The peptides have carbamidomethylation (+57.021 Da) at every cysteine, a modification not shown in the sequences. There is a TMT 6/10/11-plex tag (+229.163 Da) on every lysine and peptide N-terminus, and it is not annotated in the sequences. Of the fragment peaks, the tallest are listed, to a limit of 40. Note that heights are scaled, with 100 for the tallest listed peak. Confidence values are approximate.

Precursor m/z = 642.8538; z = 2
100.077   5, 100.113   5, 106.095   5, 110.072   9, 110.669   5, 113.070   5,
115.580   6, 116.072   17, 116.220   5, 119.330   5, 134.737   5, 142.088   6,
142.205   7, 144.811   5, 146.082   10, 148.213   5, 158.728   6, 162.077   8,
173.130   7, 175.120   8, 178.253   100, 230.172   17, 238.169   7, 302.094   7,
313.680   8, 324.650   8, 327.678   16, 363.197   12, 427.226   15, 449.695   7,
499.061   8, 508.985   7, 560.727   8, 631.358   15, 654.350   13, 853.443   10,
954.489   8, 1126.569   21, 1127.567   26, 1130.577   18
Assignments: 175.12 -> y1 +R, 631.36 -> y6, 954.49 -> y9 +GHE, 654.35 -> b4, 363.20 -> b5^2+ +A, 853.44 -> b6 +Q, 427.23 -> b6^2+, 110.07 -> imm H, 230.17 -> cleaved tag
Rank 1: TGHEAQLSGR (98%)
PTMs: only the fixed ones
Chemical formula: C50[13C]4H90N17[15N]O18
Share of listed intensity explained: 23%
Bonds covered: 5 of 9
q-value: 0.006
From protein: EamA domain-containing protein (Dhaf_2039, B8FRT8)
Protein's organism: Desulfitobacterium hafniense
Order not shown by the fragments: G2-E4, L7-G9

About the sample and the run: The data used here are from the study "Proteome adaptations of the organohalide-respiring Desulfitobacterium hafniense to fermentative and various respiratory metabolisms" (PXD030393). organism=Desulfitobacterium hafniense DCB-2. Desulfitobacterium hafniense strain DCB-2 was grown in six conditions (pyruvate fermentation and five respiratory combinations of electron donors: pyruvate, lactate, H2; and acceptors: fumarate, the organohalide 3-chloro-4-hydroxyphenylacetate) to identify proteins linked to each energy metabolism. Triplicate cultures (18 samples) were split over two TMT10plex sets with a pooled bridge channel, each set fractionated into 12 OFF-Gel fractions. The sample: strain: DCB-2; material: cells; extract: OFF-Gel peptide fraction; fraction: 09. Digestion of the proteins employed trypsin. Which instrument and fragmentation? Orbitrap Fusion Lumos and HCD.